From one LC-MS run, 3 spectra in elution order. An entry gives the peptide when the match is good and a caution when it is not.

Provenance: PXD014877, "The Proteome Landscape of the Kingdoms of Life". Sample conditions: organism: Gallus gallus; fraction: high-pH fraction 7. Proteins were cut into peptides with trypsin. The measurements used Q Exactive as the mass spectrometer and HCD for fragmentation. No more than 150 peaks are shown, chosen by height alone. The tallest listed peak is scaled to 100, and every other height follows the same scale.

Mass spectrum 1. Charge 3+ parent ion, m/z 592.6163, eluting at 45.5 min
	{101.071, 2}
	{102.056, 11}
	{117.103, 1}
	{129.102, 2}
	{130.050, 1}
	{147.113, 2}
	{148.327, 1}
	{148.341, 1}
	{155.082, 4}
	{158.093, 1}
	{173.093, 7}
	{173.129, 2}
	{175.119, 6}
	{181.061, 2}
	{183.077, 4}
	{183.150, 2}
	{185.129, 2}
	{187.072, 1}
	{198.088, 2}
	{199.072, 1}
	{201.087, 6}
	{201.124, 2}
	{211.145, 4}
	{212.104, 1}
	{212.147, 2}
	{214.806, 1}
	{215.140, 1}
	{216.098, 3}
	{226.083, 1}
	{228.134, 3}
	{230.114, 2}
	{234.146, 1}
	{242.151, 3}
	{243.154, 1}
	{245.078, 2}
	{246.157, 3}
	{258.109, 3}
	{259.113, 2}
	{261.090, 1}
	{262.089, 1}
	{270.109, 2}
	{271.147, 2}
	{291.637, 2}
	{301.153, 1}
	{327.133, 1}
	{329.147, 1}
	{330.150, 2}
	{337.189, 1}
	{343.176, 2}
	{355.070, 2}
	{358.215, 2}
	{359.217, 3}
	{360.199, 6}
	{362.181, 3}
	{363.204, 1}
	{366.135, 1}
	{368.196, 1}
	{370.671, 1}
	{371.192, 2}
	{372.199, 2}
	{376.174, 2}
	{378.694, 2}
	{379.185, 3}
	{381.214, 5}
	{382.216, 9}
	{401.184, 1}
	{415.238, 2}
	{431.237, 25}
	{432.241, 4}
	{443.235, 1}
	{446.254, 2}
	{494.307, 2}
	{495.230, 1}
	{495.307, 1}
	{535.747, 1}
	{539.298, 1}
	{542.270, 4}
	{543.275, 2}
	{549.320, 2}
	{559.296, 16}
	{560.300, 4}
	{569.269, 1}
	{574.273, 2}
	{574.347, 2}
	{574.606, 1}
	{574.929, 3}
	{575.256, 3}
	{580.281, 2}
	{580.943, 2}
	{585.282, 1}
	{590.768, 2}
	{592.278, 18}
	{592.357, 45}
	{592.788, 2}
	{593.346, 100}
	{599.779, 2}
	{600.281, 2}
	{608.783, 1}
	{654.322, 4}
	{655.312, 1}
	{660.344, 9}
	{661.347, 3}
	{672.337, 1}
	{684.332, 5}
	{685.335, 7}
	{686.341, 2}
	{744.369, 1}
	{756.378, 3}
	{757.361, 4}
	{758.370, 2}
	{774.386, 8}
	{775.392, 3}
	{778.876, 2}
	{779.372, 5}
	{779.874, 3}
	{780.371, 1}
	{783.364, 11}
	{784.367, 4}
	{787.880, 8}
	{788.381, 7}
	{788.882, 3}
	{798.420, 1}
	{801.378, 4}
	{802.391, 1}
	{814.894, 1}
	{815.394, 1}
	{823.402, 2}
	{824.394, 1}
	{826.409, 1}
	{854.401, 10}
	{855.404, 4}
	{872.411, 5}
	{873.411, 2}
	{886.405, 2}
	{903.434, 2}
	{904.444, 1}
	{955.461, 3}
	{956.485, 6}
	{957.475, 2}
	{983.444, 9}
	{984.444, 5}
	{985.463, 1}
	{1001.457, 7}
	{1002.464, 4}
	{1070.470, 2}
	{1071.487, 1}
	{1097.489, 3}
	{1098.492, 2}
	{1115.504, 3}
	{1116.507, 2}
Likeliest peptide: EASLRDEAENTQANAR with an M+1 precursor
Est. probability: 0.99
Formula: C69H115N25O30
Monoisotopic mass: 1773.8242 Da
Matched intensity: 47%
Backbone bonds with an ion: 13 of 15
Species: Gallus gallus
Measured neutral mass: 1774.827 Da (M+1 peak)
Peak assignments: y1 175.119 | y2 246.157 | y3 360.199 | y4 431.237 | y5 559.296 | y6 660.344 | y7 774.386 | y8 903.434 | y13^2+ 744.369 | y14^2+ 787.880 | y15^2+ 823.402 | b2 201.087 | b6 672.337 | b7 801.378 | b8 872.411 | b9 1001.457 | b10 1115.504 | b11^2+ 608.783 | y1-NH3 158.093 | y3-NH3 343.176 | y5-NH3 542.270 | y7-H2O 756.378 | y7-NH3 757.361 | y7-H2O^2+ 378.694 | y7-NH3^2+ 379.185 | y8-NH3 886.405 | y14-H2O^2+ 778.876 | y14-NH3^2+ 779.372 | y15-NH3^2+ 814.894 | b2-H2O 183.077 | b3-H2O 270.109 | b5-H2O 539.298 | b6-H2O 654.322 | b6-NH3 655.312 | b7-H2O 783.364 | b8-H2O 854.401 | b9-H2O 983.444 | b10-H2O 1097.489 | b11-H2O^2+ 599.779 | a1 102.056 | a2 173.093 | int SL-CO 173.129 | int NT-H2O 198.088 | int SL 201.124 | int TQ-H2O 212.104 | int NT 216.098 | int TQ 230.114 | int DE 245.078 | int TQA 301.153 | Q immonium 101.071 | y4 13C 432.241 | y5-NH3 13C 543.275 | y5 13C 560.300 | b11-H2O^2+ 13C 600.281 | y6 13C 661.347 | y7-NH3 13C 758.370 | y7 13C 775.392 | y14-NH3^2+ 13C 779.874 | y14-NH3^2+ 13C2 780.371 | b7-H2O 13C 784.367 | y14^2+ 13C 788.381 | y14^2+ 13C2 788.882 | y15-NH3^2+ 13C 815.394 | b8-H2O 13C 855.404 | b8 13C 873.411 | y8 13C 904.444 | b9-H2O 13C 984.444 | b9 13C 1002.464 | b10-H2O 13C 1098.492 | b10 13C 1116.507

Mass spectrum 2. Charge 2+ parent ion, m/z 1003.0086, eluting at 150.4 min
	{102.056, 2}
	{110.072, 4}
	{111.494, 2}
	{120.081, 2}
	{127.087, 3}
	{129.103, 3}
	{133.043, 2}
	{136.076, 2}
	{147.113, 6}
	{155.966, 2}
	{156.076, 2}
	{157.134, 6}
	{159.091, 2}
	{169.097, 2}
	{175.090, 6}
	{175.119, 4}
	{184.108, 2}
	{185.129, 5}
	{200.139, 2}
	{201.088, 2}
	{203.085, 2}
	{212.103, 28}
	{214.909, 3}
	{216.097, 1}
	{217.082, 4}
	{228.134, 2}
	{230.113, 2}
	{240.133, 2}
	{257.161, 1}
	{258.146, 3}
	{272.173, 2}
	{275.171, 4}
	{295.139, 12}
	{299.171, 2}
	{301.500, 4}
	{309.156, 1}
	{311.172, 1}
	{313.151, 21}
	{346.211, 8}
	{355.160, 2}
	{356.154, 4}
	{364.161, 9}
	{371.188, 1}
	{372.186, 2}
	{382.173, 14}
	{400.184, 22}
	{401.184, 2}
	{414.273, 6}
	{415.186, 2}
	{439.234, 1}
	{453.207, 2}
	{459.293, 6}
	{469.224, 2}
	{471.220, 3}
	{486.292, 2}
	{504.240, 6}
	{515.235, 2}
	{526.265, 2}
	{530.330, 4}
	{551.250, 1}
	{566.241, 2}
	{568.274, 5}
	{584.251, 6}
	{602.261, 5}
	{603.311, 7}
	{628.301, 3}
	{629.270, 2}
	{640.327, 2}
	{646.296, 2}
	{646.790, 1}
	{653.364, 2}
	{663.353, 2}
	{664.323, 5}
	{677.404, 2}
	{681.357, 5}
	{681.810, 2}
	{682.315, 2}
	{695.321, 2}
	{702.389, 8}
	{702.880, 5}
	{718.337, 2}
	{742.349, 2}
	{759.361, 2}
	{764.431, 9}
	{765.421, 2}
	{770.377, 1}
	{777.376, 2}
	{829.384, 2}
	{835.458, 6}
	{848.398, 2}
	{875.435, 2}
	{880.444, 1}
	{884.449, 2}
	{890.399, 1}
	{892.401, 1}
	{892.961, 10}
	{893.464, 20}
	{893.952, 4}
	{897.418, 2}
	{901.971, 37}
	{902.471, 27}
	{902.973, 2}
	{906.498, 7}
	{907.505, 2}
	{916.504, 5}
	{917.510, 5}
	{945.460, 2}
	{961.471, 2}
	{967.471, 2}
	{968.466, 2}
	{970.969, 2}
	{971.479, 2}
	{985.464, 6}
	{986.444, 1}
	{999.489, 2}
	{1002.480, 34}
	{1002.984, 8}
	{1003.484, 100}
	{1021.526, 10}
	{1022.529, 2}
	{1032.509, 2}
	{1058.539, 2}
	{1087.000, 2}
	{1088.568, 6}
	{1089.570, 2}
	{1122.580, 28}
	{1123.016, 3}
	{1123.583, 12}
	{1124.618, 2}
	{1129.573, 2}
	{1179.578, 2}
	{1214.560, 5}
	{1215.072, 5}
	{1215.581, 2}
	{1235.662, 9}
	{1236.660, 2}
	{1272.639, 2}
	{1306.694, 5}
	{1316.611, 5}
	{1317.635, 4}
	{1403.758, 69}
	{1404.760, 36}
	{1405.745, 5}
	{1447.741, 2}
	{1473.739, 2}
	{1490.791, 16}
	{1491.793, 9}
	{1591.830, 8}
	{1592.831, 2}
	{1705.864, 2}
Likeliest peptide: AMPNTSPAITDAASFALAQK
Est. probability: 0.99
Formula: C87H141N23O29S
Monoisotopic mass: 2003.9986 Da
Matched intensity: 56%
Backbone bonds with an ion: 19 of 19
Species: Gallus gallus
Measured neutral mass: 2004.003 Da
Peak assignments: y1 147.113 | y2 275.171 | y3 346.211 | y4 459.293 | y5 530.330 | y6 677.404 | y7 764.431 | y8 835.458 | y9 906.498 | y10 1021.526 | y11 1122.580 | y12 1235.662 | y13 1306.694 | y14 1403.758 | y14^2+ 702.389 | y15 1490.791 | y16 1591.830 | y17 1705.864 | y18^2+ 901.971 | y19^2+ 967.471 | b2 203.085 | b5 515.235 | b6 602.261 | y1-H2O 129.103 | y2-H2O 257.161 | y2-NH3 258.146 | y15-NH3 1473.739 | y18-H2O^2+ 892.961 | y18-NH3^2+ 893.464 | b6-H2O 584.251 | a2 175.090 | int AI-CO 157.134 | int PA 169.097 | int PN-CO 184.108 | int AI 185.129 | int PN 212.103 | int NT 216.097 | int TD 217.082 | int AAS 230.113 | int PNT-H2O 295.139 | int PNT 313.151 | int PNTS 400.184 | int PNTSPA 568.274 | F immonium 120.081 | int PNTS 13C 401.184 | y18^2+ 13C 902.471 | y18^2+ 13C2 902.973 | y9 13C 907.505 | y10 13C 1022.529 | y11 13C 1123.583 | y12 13C 1236.660 | y14 13C 1404.760 | y15 13C 1491.793 | y16 13C 1592.831

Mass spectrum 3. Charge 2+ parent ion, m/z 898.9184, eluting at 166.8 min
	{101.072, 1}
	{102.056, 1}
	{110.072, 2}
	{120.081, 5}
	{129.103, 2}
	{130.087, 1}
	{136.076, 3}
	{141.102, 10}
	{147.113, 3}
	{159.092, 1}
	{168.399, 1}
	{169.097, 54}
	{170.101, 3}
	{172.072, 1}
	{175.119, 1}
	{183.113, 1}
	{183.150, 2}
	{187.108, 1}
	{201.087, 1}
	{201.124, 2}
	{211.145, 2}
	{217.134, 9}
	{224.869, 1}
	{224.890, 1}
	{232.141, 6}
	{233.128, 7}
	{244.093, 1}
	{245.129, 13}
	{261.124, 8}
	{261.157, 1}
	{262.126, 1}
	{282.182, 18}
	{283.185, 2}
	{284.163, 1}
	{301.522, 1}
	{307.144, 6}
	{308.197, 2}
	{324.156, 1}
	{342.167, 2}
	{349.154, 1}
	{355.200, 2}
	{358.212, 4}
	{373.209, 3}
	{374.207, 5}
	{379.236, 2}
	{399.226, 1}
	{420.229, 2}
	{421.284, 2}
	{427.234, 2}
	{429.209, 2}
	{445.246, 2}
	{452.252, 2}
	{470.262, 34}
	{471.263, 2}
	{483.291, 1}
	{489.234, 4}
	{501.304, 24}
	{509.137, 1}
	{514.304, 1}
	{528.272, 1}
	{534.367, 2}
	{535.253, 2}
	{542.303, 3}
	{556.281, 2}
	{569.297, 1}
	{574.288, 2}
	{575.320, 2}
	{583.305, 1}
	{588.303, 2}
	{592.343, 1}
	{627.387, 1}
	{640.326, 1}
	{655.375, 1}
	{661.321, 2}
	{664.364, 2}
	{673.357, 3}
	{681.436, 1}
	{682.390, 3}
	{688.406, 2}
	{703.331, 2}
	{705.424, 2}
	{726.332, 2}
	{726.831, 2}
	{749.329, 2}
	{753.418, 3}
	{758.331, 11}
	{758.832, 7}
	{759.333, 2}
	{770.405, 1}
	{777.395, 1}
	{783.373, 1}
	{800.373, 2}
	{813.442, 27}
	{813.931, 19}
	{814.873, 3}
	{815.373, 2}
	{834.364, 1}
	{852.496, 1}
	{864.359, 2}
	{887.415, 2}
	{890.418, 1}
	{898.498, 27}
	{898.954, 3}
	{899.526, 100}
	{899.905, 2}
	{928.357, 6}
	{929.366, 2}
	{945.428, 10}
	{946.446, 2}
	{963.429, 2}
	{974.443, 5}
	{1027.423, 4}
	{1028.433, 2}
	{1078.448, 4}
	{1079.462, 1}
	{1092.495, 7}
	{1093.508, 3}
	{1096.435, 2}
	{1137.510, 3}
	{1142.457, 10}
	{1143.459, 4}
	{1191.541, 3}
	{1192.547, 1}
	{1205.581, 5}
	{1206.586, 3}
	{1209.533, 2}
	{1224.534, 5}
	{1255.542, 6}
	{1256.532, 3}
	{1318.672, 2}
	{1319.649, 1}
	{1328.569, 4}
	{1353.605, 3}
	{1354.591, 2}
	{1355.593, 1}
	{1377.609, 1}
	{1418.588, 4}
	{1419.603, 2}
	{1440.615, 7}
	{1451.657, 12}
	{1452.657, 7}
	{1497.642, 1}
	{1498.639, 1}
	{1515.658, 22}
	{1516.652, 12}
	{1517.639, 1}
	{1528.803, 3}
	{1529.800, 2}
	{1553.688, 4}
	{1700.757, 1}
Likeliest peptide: PALPYLDVDM(+15.99)MDIC(+57.02)K
Est. probability: 0.50
Could also be: PALPYLDVDMM(+15.99)DIC(+57.02)K - 0.50
These differ only in where the modification sits.
Measured neutral mass: 1795.822 Da
Peak assignments, taking the likeliest candidate: y1 147.113 | y2 307.144 | y3 420.229 | y4 535.253 | y7 928.357 | y8 1027.423 | y9 1142.457 | y10 1255.542 | y11 1418.588 | y12 1515.658 | y12^2+ 758.331 | y13^2+ 814.873 | b2 169.097 | b3 282.182 | b4 379.236 | b5 542.303 | b6 655.375 | b7 770.405 | b12 1377.609 | y1-H2O 129.103 | y1-NH3 130.087 | y7-CH4SO 864.359 | y8-CH4SO 963.429 | y10-CH4SO 1191.541 | y12-CH4SO 1451.657 | y12-H2O 1497.642 | y12-CH4SO^2+ 726.332 | y12-H2O^2+ 749.329 | a2 141.102 | a5 514.304 | a6 627.387 | precursor-NH3^2+ 890.418 | int LPY 374.207 | int ALPY 445.246 | int PYLD 489.234 | int DM(+15.99)MD 509.137 | int PYLDV 588.303 | int PYLDVD 703.331 | Y immonium 136.076 | b2 13C 170.101 | b3 13C 283.185 | y12-CH4SO^2+ 13C 726.831 | y12^2+ 13C 758.832 | y12^2+ 13C2 759.333 | y13^2+ 13C 815.373 | y7 13C 929.366 | y8 13C 1028.433 | y9 13C 1143.459 | y10-CH4SO 13C 1192.547 | y11 13C 1419.603 | y12-CH4SO 13C 1452.657 | y12-H2O 13C 1498.639 | y12 13C 1516.652